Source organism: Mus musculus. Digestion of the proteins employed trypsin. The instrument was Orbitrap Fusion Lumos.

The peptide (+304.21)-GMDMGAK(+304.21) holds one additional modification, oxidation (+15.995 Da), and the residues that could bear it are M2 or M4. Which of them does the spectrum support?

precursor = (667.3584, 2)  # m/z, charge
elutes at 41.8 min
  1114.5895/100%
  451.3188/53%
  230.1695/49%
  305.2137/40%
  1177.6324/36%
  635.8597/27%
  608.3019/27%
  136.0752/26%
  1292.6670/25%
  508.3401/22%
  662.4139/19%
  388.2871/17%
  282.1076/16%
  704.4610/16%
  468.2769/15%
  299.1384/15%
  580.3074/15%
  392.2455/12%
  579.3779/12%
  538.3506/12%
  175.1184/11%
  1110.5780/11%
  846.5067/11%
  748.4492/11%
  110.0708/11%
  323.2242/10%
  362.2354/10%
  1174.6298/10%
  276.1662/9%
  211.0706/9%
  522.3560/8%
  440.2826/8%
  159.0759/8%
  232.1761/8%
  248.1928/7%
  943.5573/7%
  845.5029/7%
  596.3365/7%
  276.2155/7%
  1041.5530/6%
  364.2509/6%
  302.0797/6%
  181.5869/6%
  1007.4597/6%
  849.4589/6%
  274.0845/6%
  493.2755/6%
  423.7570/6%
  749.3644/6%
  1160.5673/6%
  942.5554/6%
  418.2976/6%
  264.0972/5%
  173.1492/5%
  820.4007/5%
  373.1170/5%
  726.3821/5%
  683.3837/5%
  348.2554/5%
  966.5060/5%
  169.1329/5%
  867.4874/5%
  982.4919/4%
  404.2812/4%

M4 bears the modification, and the peptide is (+304.21)-GMDM(+15.99)GAK(+304.21). M4, not M2, is consistent with b2 at 493.2755 and b3 at 608.3019.

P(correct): 98%
Assignments: 451.3188 is y1 | 522.3560 is y2 | 579.3779 is y3 | 362.2354 is b1 | 493.2755 is b2 | 608.3019 is b3 | 662.4139 is y4-CH4SO | 580.3074 is a3 | 305.2137 is tag ion